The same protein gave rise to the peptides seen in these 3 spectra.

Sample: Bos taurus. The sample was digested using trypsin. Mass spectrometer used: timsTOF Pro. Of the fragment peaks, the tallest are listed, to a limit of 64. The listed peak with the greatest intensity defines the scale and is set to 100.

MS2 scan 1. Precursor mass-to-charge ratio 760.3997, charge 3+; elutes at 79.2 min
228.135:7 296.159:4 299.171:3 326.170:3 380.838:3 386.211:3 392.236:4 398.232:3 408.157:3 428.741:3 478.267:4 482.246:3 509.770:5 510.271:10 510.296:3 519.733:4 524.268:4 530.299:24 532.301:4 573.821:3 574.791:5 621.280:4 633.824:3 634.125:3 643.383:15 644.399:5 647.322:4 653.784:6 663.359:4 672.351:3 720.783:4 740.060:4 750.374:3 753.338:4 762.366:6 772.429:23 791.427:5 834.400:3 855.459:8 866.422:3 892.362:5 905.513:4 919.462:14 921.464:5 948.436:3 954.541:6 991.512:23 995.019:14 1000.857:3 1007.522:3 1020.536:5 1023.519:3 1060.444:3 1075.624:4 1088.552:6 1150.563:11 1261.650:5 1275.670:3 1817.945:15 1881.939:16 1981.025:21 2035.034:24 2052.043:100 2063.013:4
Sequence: NIAVNQLHNSGIVM(ox)EIANGLR
How sure: very strong, 99%
Fragment matches: y5 530.299, y6 643.383, y7 772.429, y8 919.462, y9^2+ 509.770, y12 1275.670, y17 1881.939, y18 1981.025, y19 2052.043, b2 228.135, b3 299.171, b4 398.232, b11^2+ 574.791, b12 1261.650, y8-64 855.459, y17-64 1817.945, y19-17 2035.034, b13-17^2+ 672.351

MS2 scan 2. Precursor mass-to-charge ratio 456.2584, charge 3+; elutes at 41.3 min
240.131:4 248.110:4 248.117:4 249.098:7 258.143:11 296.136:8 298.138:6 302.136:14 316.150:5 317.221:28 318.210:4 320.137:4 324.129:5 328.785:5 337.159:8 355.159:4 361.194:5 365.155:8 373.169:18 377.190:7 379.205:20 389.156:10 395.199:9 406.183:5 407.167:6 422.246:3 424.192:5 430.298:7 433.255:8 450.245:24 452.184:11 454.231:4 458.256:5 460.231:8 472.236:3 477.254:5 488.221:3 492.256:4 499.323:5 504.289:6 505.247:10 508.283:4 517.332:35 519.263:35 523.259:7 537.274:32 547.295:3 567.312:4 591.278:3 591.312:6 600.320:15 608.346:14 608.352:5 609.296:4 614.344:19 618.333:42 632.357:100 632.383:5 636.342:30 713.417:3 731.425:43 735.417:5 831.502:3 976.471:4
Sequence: IQHASVVDSLGLK
How sure: very strong, 99%
Fragment matches: y3 317.221, y4 430.298, y5 517.332, y6 632.357, y7 731.425, b3 379.205, b4 450.245, b5 537.274, b6 636.342, b7 735.417, y5-18 499.323, y6-18 614.344, y7-18 713.417, b3-18 361.194, b5-18 519.263, b6-18 618.333, b9-18^2+ 460.231, a4 422.246, a6 608.346, int. ASV-18 240.131, int. ASV 258.143, int. HAS 296.136, int. DSL-18 298.138, int. DSL 316.150, int. QHA 337.159, int. DSLG 373.169, int. HASV 395.199, int. QHAS 424.192

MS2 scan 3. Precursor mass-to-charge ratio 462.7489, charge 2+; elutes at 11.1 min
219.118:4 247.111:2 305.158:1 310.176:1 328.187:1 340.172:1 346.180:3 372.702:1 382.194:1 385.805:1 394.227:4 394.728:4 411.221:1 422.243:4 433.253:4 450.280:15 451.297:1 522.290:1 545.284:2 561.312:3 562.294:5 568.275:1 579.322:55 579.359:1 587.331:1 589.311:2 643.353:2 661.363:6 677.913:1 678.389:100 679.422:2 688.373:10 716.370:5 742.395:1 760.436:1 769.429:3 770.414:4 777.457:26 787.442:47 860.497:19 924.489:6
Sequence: M(ox)VVEFKR
How sure: very strong, 99%
Fragment matches: y3 450.280, y4 579.322, y5 678.389, y6 777.457, b2 247.111, b3 346.180, y3-17 433.253, y4-18 561.312, y4-17 562.294, y5-17 661.363, y6-17 760.436, b4-64 411.221, a2 219.118, prec 924.489, int. VVE-18 310.176, int. VVE 328.187

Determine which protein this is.
Zona pellucida sperm-binding protein 2 (ZP2, Q9BH10).

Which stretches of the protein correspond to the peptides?
MVVEFKR (56-62), IQHASVVDSLGLK (68-80), NIAVNQLHNSGIVMEIANGLR (288-308).

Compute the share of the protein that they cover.
41 out of 713 residues (6%).